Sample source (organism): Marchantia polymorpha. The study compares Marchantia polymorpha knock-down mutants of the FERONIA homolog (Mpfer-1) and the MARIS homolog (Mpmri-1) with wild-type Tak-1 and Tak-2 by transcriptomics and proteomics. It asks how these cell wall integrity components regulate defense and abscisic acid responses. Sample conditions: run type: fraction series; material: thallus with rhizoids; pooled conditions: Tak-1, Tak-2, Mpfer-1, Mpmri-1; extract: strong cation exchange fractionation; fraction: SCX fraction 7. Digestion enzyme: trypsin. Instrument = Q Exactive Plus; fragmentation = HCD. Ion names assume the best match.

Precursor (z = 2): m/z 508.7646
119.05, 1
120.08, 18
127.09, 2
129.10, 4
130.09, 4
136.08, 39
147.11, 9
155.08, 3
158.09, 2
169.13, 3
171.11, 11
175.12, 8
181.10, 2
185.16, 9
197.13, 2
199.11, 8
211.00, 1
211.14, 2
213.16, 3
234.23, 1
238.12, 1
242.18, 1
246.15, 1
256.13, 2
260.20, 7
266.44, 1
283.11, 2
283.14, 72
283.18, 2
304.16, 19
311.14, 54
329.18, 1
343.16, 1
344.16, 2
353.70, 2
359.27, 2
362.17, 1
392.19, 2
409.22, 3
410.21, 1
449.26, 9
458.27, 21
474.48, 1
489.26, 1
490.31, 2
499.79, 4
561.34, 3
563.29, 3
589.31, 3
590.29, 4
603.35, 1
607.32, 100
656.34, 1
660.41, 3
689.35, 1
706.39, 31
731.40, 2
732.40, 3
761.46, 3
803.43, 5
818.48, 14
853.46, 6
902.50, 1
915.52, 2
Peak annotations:
| m/z | ion |
|---|---|
| 607.32 | y5 |
| 283.14 | a2 |
| 311.14 | b2 |
| 136.08 | imm Y |
| 706.39 | y6 |
| 304.16 | y5^2 |
| 120.08 | imm F |
| 175.12 | y1 |
| 853.46 | y7 |
| 590.29 | b5-18 |
| 589.31 | y5-18 |
| 409.22 | y3 |
| 169.13 | int. VP-28 |
| 353.70 | y6^2 |
| 197.13 | int. VP |
| 344.16 | int. PTY-18 |
| 392.19 | b3-18 |
| 158.09 | y1-17 |
| 410.21 | b3 |
| 246.15 | y2 |
| 689.35 | y6-17 |
| 362.17 | int. PTY |
Candidate sequences:
1) YFVPTYAR	99%
Molecular formula: C50H69N11O12 | Matched intensity: 70% | Bonds covered: 6 of 7 | Protein match: Uncharacterized protein (AXG93_1962s1670, A0A176WDP0) | Location: 94-101 | Species: Marchantia polymorpha | Order not fixed by the main ion series: P4-T5
Likely co-fragmented peptide: TPGTVAMVLK (2+), giving y1 147.11, b2 199.11, b3 256.13, y2 260.20, y3 359.27, y4 490.31, y5 561.34, y6 660.41, y7 761.46, y8 818.48